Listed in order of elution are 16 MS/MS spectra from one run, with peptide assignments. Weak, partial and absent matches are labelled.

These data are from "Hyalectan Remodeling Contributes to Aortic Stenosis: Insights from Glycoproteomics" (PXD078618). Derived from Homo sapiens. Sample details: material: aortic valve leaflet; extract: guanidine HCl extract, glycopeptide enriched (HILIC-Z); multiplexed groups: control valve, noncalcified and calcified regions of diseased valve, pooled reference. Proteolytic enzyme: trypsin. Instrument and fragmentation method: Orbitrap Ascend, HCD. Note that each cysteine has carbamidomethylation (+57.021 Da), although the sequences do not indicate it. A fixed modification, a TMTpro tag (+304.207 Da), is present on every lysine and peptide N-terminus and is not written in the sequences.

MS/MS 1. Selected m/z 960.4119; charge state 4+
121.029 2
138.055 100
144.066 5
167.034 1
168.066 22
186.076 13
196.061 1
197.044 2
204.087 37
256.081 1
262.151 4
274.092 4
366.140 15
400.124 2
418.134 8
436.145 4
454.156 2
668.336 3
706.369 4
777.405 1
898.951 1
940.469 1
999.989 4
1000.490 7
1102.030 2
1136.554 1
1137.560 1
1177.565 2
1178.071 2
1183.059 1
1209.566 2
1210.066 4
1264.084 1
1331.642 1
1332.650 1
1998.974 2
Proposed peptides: no reliable match

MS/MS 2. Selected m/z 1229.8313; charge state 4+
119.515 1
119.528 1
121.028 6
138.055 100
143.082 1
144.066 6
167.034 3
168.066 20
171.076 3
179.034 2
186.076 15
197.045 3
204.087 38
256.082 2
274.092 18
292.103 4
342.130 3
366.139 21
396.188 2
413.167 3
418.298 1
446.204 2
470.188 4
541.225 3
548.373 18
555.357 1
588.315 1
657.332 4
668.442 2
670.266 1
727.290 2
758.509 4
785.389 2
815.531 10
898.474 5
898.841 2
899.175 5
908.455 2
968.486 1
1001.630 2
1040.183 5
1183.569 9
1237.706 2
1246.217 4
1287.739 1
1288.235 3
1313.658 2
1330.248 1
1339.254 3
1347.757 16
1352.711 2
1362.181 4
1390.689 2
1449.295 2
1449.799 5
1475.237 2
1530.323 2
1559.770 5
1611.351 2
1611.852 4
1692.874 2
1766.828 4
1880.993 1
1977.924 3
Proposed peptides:
1) LHINHNNLTESVGPLPK carrying about 2425 Da of N-glycan of unsettled composition (strong)
Peak identities:
138.055	HexNAc fragment oxonium
144.066	HexNAc fragment oxonium
168.066	HexNAc-2H2O oxonium
186.076	HexNAc-H2O oxonium
204.087	HexNAc oxonium
274.092	NeuAc-H2O oxonium
292.103	NeuAc oxonium
366.139	HexHexNAc oxonium
418.298	b_1
548.373	y_2
555.357	b_2
668.442	b_3
758.509	y_4
815.531	y_5
898.841	Y1^3
899.175	Y1^3 13C
1001.630	y_7
1246.217	Y0^2
1347.757	Y1^2
1449.295	Y2^2
1449.799	Y2^2 13C
1530.323	Y3^2
1611.351	Y4^2
1611.852	Y4^2 13C

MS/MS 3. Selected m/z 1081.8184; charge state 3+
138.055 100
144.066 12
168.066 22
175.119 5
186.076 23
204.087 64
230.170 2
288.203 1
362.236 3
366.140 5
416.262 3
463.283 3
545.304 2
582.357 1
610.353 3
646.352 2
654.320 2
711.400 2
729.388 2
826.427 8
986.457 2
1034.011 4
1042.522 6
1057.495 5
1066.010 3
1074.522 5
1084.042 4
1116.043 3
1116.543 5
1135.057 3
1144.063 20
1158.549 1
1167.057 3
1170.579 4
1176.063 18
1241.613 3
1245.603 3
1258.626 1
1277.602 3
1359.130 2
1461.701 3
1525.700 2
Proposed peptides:
1) GTFTDCALAN[Glycan:HexNAc3Hex3]M[Oxidation]TEQIR (strong)
Modified residues: an N-glycan of composition HexNAc3Hex3 on N10 and oxidation on M11 | Chemical formula: C125[13C]7H216N26[15N]2O61S2 | Stretches of unproven order: N10-M11
Peak identities:
138.055	HexNAc fragment oxonium
144.066	HexNAc fragment oxonium
168.066	HexNAc-2H2O oxonium
175.119	y_1
186.076	HexNAc-H2O oxonium
204.087	HexNAc oxonium
288.203	y_2
362.236	b_1
366.140	HexHexNAc oxonium
416.262	y_3
463.283	b_2
545.304	y_4
582.357	a_3
610.353	b_3
646.352	y_5
711.400	b_4
729.388	y_6-CH4SO
826.427	b_5
986.457	b_6
1057.495	b_7
1074.522	y_9-NH3
1170.579	b_8
1176.063	Y1^2
1241.613	b_9
1258.626	y_11-CH4SO
1277.602	Y2^2

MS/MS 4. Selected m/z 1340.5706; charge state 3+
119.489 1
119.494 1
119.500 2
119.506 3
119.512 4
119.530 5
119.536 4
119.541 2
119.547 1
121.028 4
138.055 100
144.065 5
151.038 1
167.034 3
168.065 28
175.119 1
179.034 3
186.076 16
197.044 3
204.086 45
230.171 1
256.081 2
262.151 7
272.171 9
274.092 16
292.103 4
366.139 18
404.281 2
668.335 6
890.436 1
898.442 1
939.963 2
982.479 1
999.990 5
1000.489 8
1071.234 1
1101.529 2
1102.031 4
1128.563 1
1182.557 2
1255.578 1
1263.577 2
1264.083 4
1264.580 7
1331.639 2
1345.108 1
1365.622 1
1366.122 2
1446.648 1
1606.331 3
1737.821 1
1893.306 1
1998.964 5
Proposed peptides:
1) FENQTGFPPPDSR plus an N-glycan near 2223 Da; its composition is open, taking the precursor as the M+1 isotope peak (strong)
Peak identities:
138.055	HexNAc fragment oxonium
144.065	HexNAc fragment oxonium
168.065	HexNAc-2H2O oxonium
175.119	y_1
186.076	HexNAc-H2O oxonium
204.086	HexNAc oxonium
262.151	y_2
366.139	HexHexNAc oxonium
668.335	y_6
898.442	Y0^2
999.990	Y1^2
1000.489	Y1^2 13C
1101.529	y_10
1128.563	b_7
1182.557	Y3^2
1263.577	Y4^2
1264.083	Y4^2 13C
1264.580	Y4^2 13C2
1998.964	Y1

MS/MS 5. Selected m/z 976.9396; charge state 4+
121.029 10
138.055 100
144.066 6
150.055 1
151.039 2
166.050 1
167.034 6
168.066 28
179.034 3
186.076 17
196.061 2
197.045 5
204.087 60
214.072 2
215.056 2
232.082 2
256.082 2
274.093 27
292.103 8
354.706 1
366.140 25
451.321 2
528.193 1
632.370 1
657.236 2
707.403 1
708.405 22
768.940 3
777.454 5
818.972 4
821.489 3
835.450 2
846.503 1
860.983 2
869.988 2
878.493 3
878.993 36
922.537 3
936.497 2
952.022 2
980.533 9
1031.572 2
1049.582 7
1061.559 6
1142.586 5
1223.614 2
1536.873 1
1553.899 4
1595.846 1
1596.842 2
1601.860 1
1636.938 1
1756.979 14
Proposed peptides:
1) GGN[Glycan:HexNAc4Hex5Fuc1NeuAc2]VTLPCK (strong)
Modified residues: an N-glycan of composition HexNAc4Hex5Fuc1NeuAc2 on N3 | Chemical formula: C145[13C]14H264N20[15N]4O84S | Stretches of unproven order: G1-V4, P7-C8
Peak identities:
138.055	HexNAc fragment oxonium
144.066	HexNAc fragment oxonium
168.066	HexNAc-2H2O oxonium
186.076	HexNAc-H2O oxonium
204.087	HexNAc oxonium
274.093	NeuAc-H2O oxonium
292.103	NeuAc oxonium
354.706	y_3^2
366.140	HexHexNAc oxonium
451.321	y_1
528.193	Hex2HexNAc oxonium
632.370	b_4
657.236	HexHexNAcNeuAc oxonium
708.405	y_3
777.454	Y0^2
821.489	y_4
846.503	b_6
878.993	Y1^2
922.537	y_5
952.022	Y1+Fuc^2
980.533	Y2^2
1061.559	Y3^2
1142.586	Y4^2
1223.614	Y5^2
1553.899	Y0
1756.979	Y1

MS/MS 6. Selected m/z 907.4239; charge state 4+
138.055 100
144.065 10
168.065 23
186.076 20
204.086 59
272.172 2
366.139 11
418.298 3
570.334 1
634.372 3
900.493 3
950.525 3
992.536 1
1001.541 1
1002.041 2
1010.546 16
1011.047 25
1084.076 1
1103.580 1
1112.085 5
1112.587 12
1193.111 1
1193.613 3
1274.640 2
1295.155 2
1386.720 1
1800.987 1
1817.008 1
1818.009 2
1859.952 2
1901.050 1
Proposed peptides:
1) ITDIENGSLANIPR plus an N-glycan near 1810 Da; its composition is open (strong)
Peak identities:
138.055	HexNAc fragment oxonium
144.065	HexNAc fragment oxonium
168.065	HexNAc-2H2O oxonium
186.076	HexNAc-H2O oxonium
204.086	HexNAc oxonium
272.172	y_2
366.139	HexHexNAc oxonium
418.298	b_1
570.334	y_5
634.372	b_3
1010.546	Y1^2
1011.047	Y1^2 13C
1112.085	Y2^2
1112.587	Y2^2 13C
1193.111	Y3^2
1193.613	Y3^2 13C
1817.008	Y0
1818.009	Y0 13C

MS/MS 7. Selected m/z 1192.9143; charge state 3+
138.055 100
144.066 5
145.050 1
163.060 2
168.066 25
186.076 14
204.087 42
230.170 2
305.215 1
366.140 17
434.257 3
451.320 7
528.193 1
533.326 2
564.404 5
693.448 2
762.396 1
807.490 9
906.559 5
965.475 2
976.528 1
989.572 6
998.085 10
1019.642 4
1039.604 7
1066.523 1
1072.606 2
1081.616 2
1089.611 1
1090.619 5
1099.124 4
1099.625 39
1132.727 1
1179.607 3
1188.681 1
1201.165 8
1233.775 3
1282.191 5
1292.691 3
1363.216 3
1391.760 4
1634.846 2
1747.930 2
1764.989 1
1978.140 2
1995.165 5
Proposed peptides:
1) EVN[Glycan:HexNAc3Hex6]DTLLVNELK (strong)
Modified residues: an N-glycan of composition HexNAc3Hex6 on N3 | Chemical formula: C136[13C]14H252N20[15N]4O73 | Stretches of unproven order: N3-D4
Peak identities:
138.055	HexNAc fragment oxonium
144.066	HexNAc fragment oxonium
168.066	HexNAc-2H2O oxonium
186.076	HexNAc-H2O oxonium
204.087	HexNAc oxonium
305.215	cleaved tag
366.140	HexHexNAc oxonium
434.257	b_1
451.320	y_1
528.193	Hex2HexNAc oxonium
533.326	b_2
564.404	y_2
693.448	y_3
762.396	b_4
807.490	y_4
906.559	y_5
976.528	b_6
998.085	Y0^2
1019.642	y_6
1089.611	b_7
1099.625	Y1^2
1132.727	y_7
1188.681	b_8
1201.165	Y2^2
1233.775	y_8
1282.191	Y3^2
1363.216	Y4^2
1995.165	Y0

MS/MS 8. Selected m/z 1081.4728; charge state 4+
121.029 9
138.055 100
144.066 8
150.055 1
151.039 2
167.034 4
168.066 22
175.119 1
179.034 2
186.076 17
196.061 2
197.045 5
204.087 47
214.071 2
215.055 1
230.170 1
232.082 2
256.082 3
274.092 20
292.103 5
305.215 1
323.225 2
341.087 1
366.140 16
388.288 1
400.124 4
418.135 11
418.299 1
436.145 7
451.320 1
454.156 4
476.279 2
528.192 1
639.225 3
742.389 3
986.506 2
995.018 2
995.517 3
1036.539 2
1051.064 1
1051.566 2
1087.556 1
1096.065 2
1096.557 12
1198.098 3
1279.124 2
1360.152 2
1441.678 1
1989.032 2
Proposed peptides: not identified

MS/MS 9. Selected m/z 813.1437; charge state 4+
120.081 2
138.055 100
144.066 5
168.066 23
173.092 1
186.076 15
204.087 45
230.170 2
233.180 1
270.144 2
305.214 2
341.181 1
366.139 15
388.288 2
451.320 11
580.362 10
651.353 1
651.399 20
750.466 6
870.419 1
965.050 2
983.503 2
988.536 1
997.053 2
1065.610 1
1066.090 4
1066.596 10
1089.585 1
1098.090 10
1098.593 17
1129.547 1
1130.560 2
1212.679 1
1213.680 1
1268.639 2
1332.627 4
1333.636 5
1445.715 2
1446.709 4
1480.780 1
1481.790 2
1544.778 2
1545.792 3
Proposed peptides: unidentified

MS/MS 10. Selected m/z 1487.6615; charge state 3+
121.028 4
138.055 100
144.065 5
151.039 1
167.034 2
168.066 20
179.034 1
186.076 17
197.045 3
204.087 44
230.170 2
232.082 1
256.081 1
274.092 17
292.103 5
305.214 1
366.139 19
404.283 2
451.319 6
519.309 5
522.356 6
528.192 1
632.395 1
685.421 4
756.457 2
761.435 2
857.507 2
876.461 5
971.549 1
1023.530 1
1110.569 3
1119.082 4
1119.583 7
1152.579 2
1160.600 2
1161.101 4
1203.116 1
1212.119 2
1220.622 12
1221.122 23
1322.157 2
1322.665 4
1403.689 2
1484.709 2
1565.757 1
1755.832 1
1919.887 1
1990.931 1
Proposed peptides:
1) VDLEDFENNTAYAK plus an N-glycan near 2223 Da; its composition is open, taking the precursor as the M+1 isotope peak (strong)
Peak identities:
138.055	HexNAc fragment oxonium
144.065	HexNAc fragment oxonium
168.066	HexNAc-2H2O oxonium
186.076	HexNAc-H2O oxonium
204.087	HexNAc oxonium
305.214	cleaved tag
366.139	HexHexNAc oxonium
404.283	b_1
451.319	y_1
519.309	b_2
522.356	y_2
528.192	Hex2HexNAc oxonium
632.395	b_3
685.421	y_3
756.457	y_4
761.435	b_4
857.507	y_5
876.461	b_5
971.549	y_6
1023.530	b_6
1119.082	Y0^2
1119.583	Y0^2 13C
1152.579	b_7
1220.622	Y1^2
1221.122	Y1^2 13C
1322.157	Y2^2
1322.665	Y2^2 13C

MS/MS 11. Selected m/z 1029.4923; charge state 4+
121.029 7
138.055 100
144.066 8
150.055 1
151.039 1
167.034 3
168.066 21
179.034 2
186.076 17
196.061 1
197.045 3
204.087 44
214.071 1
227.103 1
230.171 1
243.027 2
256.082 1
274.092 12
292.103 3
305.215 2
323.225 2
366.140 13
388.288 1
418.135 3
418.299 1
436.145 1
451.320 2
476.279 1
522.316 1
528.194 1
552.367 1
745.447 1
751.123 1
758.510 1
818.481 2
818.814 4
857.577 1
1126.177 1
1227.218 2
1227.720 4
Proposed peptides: no peptide assigned

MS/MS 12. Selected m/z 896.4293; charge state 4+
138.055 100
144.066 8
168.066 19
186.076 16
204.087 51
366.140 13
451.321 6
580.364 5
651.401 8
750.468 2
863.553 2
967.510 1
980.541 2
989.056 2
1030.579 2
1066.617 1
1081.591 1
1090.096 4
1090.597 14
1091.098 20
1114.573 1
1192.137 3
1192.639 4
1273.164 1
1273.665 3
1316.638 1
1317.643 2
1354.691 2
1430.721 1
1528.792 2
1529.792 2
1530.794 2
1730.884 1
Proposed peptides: unidentified

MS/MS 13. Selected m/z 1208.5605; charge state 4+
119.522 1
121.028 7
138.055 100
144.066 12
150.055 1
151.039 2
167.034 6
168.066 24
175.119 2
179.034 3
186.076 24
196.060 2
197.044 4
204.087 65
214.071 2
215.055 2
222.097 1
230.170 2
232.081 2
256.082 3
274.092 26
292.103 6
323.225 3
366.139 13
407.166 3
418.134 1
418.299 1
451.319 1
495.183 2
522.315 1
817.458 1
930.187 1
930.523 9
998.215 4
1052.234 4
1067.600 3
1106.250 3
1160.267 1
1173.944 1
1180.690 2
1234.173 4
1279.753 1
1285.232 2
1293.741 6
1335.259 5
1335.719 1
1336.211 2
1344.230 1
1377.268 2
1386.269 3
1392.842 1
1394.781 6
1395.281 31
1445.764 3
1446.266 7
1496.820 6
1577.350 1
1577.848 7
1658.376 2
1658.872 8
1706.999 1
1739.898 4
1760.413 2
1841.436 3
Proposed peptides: no reliable match

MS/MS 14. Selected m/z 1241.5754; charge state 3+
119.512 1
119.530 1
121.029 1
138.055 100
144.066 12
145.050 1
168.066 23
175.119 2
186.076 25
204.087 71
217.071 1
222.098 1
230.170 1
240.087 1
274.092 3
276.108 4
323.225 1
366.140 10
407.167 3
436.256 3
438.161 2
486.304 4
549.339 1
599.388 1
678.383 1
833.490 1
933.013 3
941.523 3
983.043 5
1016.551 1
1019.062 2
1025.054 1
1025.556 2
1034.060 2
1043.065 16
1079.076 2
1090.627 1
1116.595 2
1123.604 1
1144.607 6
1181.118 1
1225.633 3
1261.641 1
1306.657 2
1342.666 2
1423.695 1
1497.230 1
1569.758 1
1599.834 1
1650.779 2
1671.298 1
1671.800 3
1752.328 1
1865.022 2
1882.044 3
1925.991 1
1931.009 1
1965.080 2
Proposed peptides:
1) MIENGSLSFLPTLR, glycosylated (about 1841 Da of glycan, composition uncertain) (strong)
Peak identities:
138.055	HexNAc fragment oxonium
144.066	HexNAc fragment oxonium
168.066	HexNAc-2H2O oxonium
175.119	y_1
186.076	HexNAc-H2O oxonium
204.087	HexNAc oxonium
274.092	NeuAc-H2O oxonium
366.140	HexHexNAc oxonium
436.256	b_1
486.304	y_4
549.339	b_2
599.388	y_5
678.383	b_3
833.490	y_7
941.523	Y0^2
1043.065	Y1^2
1090.627	y_10
1144.607	Y2^2
1225.633	Y3^2
1306.657	Y4^2
1882.044	Y0

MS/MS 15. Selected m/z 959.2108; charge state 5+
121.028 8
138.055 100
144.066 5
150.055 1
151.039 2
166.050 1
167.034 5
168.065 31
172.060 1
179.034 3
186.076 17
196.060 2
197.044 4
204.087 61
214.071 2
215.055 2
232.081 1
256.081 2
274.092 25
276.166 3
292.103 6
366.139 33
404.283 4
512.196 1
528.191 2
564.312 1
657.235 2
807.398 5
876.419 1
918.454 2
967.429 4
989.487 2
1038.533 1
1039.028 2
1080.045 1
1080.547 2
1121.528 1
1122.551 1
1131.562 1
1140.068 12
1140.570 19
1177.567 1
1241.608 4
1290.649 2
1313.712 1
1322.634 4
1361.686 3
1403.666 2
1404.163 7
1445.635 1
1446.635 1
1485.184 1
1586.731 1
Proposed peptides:
1) VCQDCPLLAPLN[Glycan:HexNAc5Hex6Fuc1NeuAc2]DTR (strong)
Modified residues: an N-glycan of composition HexNAc5Hex6Fuc1NeuAc2 on N12 | Chemical formula: C185[13C]7H316N30[15N]2O103S2 | Stretches of unproven order: Q3-D4, P6-L7, P10-D13, T14-R15
Peak identities:
138.055	HexNAc fragment oxonium
144.066	HexNAc fragment oxonium
168.065	HexNAc-2H2O oxonium
186.076	HexNAc-H2O oxonium
204.087	HexNAc oxonium
274.092	NeuAc-H2O oxonium
276.166	y_2
292.103	NeuAc oxonium
366.139	HexHexNAc oxonium
404.283	b_1
512.196	HexHexNAcFuc oxonium
528.191	Hex2HexNAc oxonium
564.312	b_2
657.235	HexHexNAcNeuAc oxonium
807.398	b_4
967.429	b_5
1038.533	Y0^2
1039.028	Y0^2 13C
1140.068	Y1^2
1140.570	Y1^2 13C
1177.567	b_7
1241.608	Y2^2
1290.649	b_8
1322.634	Y3^2
1361.686	b_9
1403.666	Y4^2

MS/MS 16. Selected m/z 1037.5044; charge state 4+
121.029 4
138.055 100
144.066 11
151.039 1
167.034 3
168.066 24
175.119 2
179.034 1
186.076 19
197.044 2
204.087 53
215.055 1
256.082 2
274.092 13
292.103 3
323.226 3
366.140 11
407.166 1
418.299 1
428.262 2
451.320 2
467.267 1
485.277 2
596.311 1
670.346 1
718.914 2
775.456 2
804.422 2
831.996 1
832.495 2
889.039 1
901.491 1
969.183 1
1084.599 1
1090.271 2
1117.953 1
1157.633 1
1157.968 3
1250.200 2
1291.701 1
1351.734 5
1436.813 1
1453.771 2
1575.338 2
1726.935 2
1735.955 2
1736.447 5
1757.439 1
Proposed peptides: unidentified